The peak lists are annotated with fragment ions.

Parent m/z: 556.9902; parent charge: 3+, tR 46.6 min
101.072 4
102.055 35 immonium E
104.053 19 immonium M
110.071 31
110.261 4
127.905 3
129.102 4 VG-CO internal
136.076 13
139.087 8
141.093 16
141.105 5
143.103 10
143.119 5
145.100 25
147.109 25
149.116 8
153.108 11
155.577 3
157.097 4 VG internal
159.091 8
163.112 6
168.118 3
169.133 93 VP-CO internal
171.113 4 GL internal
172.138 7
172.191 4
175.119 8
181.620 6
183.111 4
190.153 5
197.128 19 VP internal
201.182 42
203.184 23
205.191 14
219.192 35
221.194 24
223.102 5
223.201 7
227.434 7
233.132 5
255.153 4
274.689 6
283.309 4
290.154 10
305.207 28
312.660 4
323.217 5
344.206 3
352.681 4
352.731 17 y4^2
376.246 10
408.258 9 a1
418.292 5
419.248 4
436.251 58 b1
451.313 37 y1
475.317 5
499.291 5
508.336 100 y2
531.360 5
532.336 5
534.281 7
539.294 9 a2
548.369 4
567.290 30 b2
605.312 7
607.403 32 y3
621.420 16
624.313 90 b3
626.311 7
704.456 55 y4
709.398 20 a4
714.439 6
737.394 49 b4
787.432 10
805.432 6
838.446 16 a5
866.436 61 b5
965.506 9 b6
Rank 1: [+304.2054]-MMGLEVPVGK[+304.2054] (confident, 99%)
Theoretical neutral mass: 1667.9564 Da
Precursor error: -4.6 ppm
Bonds covered: 9 of 9
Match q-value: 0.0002
Species: Capra hircus
Residues whose order the peaks leave open: none

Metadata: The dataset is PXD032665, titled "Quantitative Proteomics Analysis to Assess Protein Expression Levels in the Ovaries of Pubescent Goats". The sample is from Capra hircus. Recorded for this sample: strain: Anhui white goat; material: ovary; itraq mix: prepubertal and pubertal ovaries. Protein digestion was performed with trypsin. Source instrument: Q Exactive HF.